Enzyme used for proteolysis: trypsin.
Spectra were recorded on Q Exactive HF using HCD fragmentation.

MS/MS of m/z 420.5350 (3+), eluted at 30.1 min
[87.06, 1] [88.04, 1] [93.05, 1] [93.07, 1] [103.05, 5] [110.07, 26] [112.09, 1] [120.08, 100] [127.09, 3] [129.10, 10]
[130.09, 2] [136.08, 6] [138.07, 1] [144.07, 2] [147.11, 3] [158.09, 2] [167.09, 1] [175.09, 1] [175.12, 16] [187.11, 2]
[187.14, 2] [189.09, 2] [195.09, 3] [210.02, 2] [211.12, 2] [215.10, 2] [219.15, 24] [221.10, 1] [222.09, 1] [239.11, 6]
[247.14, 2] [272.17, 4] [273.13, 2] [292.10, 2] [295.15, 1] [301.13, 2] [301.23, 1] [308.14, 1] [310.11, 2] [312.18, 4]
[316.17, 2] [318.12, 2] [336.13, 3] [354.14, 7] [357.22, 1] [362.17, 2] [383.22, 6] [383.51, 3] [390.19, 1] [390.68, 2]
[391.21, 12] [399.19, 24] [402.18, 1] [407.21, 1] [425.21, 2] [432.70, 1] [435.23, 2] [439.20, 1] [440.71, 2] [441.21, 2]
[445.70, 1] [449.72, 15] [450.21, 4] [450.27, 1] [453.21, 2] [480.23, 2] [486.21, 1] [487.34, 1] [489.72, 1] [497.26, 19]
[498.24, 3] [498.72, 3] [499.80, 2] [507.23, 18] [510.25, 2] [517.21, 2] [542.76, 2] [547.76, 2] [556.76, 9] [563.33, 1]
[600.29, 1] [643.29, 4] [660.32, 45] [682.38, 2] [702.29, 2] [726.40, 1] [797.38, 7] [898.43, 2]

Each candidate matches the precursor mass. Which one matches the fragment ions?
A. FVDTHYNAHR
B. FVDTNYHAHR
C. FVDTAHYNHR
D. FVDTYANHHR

Candidate A: FVDTHYNAHR. Matched b and y ions per candidate: 14 for A, 12 for B, 10 for C and 10 for D.

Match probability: 0.99
Matched peaks: N immonium = 87.06, D immonium = 88.04, H immonium = 110.07, R-NH3 immonium = 112.09, F immonium = 120.08, Y immonium = 136.08, y1-NH3 = 158.09, y1 = 175.12, int(VD-CO) = 187.11, int(TH-CO) = 211.12, int(VD) = 215.10, a2 = 219.15, int(TH-H2O) = 221.10, int(TH) = 239.11, b2 = 247.14, int(HY-CO) = 273.13, y2-NH3 = 295.15, int(HY) = 301.13, y2 = 312.18, int(DTH-H2O) = 336.13, int(DTH) = 354.14, b3 = 362.17, y3 = 383.22, y6-NH3^2+ = 390.68, y6^2+ = 399.19, b7^2+ = 439.20, y7-H2O^2+ = 440.71, y7-NH3^2+ = 441.21, y7^2+ = 449.72, int(VDTH) = 453.21, y4-NH3 = 480.23, int(HYNA) = 486.21, y4 = 497.26, y8-NH3^2+ = 498.72, y8^2+ = 507.23, y9-H2O^2+ = 547.76, y9^2+ = 556.76, y5-NH3 = 643.29, y5 = 660.32, y6 = 797.38, y7 = 898.43